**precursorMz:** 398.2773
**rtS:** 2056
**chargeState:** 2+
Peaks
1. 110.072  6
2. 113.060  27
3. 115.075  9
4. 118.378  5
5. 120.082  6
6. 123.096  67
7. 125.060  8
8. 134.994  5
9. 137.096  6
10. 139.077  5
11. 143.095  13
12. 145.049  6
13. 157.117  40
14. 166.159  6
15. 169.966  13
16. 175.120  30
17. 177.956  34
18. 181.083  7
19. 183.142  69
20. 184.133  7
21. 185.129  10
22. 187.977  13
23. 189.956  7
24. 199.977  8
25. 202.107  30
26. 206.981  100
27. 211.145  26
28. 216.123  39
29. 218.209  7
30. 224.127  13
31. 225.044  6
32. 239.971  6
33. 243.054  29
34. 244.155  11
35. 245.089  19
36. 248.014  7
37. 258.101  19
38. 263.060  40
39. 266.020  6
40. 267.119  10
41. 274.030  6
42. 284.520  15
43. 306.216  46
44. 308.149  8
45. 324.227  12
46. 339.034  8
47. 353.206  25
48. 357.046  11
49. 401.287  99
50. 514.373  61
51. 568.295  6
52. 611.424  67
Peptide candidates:
- IAPIILR [90%]
Modifications: none; Chemical formula: C38H70N10O8; Calculated monoisotopic mass: 794.5378 Da; Error: +2.8 ppm; Matched intensity: 29%; Bond coverage: 4 of 6; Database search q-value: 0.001; Observed mass: 794.540 Da; Residues whose order the peaks leave open: I1-A2
Peak labels: 175.12 = y1, 185.13 = b2, 306.22 = y5^2+, 324.23 = int(PII), 401.29 = y3, 514.37 = y4, 611.42 = y5

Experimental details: organism=Pyrococcus furiosus. Conditions of this sample: strain: HisOnly; material: His-tag affinity eluate from cell lysate; genotype: plasmid expressing 6xHis-tag only; treatment: pulldown bait: His-tag only (control); time: 12 hours growth; medium: half-strength SME with yeast extract, peptone, pyruvate; setting: 95 °C, anaerobic. Digestion enzyme: trypsin. Source instrument: Q Exactive HF.